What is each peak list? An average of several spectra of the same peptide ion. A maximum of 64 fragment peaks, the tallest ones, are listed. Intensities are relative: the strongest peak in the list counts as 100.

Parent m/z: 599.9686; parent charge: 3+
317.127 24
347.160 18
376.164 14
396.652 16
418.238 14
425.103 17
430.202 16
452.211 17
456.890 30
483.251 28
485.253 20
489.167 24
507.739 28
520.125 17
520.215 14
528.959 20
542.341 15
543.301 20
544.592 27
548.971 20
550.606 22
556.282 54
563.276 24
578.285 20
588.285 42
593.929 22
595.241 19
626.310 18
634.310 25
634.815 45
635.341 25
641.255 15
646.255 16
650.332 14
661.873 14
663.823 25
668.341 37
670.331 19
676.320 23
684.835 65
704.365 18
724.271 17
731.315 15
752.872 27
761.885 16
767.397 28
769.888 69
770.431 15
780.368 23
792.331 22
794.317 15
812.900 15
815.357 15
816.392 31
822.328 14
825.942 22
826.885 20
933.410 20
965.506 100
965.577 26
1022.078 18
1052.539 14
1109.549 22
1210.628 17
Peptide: MQGLTGTGSPTVNHIER [0.99]
Molecular formula: C74H124N24O26S
Intensity explained: 40%
Cleavages seen: 11 of 16
Peak identities:
| m/z | ion |
|---|---|
| 668.341 | y5 |
| 767.397 | y6 |
| 965.506 | y8 |
| 483.251 | y8^2 |
| 1052.539 | y9 |
| 1109.549 | y10 |
| 1210.628 | y11 |
| 634.310 | y12^2 |
| 684.835 | y13^2 |
| 769.888 | y15^2 |
| 556.282 | y16^3 |
| 317.127 | b3 |
| 430.202 | b4 |
| 588.285 | b6 |
| 650.332 | y5-H2O |
| 676.320 | y13-NH3^2 |
| 815.357 | b9-H2O |
| 452.211 | internal TVNH |

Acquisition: Sample species: Zea mays. Fragmentation method: CID.